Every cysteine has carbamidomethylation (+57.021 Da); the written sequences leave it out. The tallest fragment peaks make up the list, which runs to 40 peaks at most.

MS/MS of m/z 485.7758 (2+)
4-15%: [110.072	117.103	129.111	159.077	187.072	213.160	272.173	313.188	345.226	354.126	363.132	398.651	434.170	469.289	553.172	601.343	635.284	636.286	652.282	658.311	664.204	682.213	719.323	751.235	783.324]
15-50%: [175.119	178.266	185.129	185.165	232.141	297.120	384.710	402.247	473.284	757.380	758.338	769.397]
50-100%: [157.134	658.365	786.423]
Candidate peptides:
- ALQGQAGIGR, 99%
Error: +1.5 ppm
Intensity explained: 55%
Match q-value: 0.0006
Protein match: Probable acriflavin resistance protein (Transporter protein) (RHE_CH03299, Q2K523)
Protein positions: 164-173
Protein's organism: Rhizobium etli
Observed mass: 969.537 Da
Peak identities:
157.134  a2
175.119  y1
185.129  b2
232.141  y2
313.188  b3
345.226  y3
402.247  y4
473.284  y5
601.343  y6
658.365  y7
769.397  y8-NH3
786.423  y8

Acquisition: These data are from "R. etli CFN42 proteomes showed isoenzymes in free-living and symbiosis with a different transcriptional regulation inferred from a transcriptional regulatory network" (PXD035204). Sample species: Rhizobium etli CFN 42. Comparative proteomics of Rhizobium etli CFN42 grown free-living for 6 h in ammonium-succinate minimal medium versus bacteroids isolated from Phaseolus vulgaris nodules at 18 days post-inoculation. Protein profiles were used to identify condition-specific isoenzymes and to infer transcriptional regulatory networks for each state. Proteolysis: trypsin. The peptide ions were fragmented by HCD; the mass spectrometer was LTQ.